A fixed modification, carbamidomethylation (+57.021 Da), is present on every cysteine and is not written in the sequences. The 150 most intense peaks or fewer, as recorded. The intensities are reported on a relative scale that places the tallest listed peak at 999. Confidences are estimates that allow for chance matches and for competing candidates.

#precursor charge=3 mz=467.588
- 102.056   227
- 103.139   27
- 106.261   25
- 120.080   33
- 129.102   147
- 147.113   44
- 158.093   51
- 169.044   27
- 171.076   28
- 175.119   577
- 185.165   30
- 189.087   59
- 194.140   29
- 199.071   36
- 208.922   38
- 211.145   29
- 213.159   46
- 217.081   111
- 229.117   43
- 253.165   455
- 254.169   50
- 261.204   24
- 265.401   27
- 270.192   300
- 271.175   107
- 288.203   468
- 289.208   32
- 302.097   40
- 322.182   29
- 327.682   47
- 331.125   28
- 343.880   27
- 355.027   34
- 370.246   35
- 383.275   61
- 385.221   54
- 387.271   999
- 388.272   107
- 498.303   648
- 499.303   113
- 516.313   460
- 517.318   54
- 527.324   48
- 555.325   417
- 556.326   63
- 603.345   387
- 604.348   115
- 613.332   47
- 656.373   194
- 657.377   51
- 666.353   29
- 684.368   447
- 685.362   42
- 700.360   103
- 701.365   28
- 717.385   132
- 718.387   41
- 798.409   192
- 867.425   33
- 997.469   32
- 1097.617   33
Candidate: IRIN(deam)GENSEVIR [near certain]
PTMs: deamidation on N4 | Chemical formula: C58H101N19O21 | Calculated monoisotopic mass: 1399.7419 Da | Bonds covered: 10 of 11 | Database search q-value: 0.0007 | Protein match: Low-density lipoprotein receptor-related protein 2 (LRP2, P98164) | Protein positions: 2261-2272 | Protein's organism: Homo sapiens | Residues whose order the peaks leave open: I1-R2
Peak annotations:
- imm. E, 102.056
- y1-NH3, 158.093
- y1, 175.119
- int(VI-CO), 185.165
- int(SE-CO), 189.087
- y3++, 194.140
- int(SE-H2O), 199.071
- int(VI), 213.159
- int(SE), 217.081
- int(IN(deam)), 229.117
- b2-NH3, 253.165
- b2-NH3 isotope, 254.169
- b2, 270.192
- y2-NH3, 271.175
- y2, 288.203
- y2 isotope, 289.208
- int(N(deam)GE), 302.097
- int(ENS), 331.125
- y3-NH3, 370.246
- b3, 383.275
- int(RIN(deam)), 385.221
- y3, 387.271
- y3 isotope, 388.272
- b4, 498.303
- b4 isotope, 499.303
- y4, 516.313
- y4 isotope, 517.318
- b5, 555.325
- b5 isotope, 556.326
- y5, 603.345
- y5 isotope, 604.348
- a6, 656.373
- a6 isotope, 657.377
- b6-H2O, 666.353
- b6, 684.368
- y6-NH3, 700.360
- y6-NH3 isotope, 701.365
- y6, 717.385
- y6 isotope, 718.387
- b7, 798.409
- b8-H2O, 867.425

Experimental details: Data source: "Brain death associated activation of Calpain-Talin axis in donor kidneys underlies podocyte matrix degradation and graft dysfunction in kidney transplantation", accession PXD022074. The biological material was derived from Homo sapiens. Sample details: run type: fraction series; material: kidney cortex biopsy, pooled; fraction: gel slice 03. Proteolysis: trypsin. Instrument for these spectra: Q Exactive HF.